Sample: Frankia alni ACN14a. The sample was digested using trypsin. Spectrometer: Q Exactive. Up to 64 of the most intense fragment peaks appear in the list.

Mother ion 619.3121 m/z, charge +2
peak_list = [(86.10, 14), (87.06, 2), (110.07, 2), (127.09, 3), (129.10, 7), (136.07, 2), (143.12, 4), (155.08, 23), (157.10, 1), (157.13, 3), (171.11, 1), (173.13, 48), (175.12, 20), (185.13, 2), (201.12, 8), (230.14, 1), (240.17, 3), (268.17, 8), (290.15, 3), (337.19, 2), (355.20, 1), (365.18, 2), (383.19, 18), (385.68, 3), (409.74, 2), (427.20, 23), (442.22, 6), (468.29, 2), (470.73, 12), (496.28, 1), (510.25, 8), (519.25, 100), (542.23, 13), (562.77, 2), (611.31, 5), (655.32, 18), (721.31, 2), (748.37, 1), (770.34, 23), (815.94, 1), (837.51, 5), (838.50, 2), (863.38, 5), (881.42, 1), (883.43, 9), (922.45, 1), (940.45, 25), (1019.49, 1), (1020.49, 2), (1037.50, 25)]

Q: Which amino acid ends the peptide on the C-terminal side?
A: Arginine (R)

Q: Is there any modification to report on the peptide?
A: None.

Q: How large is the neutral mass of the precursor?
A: Applying (m/z − 1.00728) × 2 yields 1236.610 Da.

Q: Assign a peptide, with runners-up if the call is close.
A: SLPGLDIDHDR (0.99)

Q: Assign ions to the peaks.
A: 86.10 immonium L/I; 110.07 immonium H; 127.09 int(PG-CO); 143.12 int(GL-CO); 155.08 int(PG); 171.11 int(GL); 173.13 a2; 175.12 y1; 201.12 b2; 268.17 int(LPG); 290.15 y2; 337.19 b4-H2O; 355.20 b4; 383.19 int(PGLD); 385.68 y6++; 427.20 y3; 442.22 y7++; 470.73 y8++; 496.28 int(PGLDI); 510.25 y9-H2O++; 519.25 y9++; 542.23 y4; 611.31 int(PGLDID); 655.32 y5; 770.34 y6; 883.43 y7; 940.45 y8; 1019.49 y9-H2O; 1020.49 y9-H2O iso1; 1037.50 y9

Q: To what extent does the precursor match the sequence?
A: Calculated m/z 619.3122 implies an error of -0.2 ppm.

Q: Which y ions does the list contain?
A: y1, y2, y3, y4, y5, y6, y7, y8 and y9.

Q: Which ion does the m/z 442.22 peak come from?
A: The peak at m/z 442.22 comes from y7++, that is, the last 7 residues (LDIDHDR), charge 2+.

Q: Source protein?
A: Dihydrolipoyl dehydrogenase (lpdA, Q0RFF4), residues 148 to 158.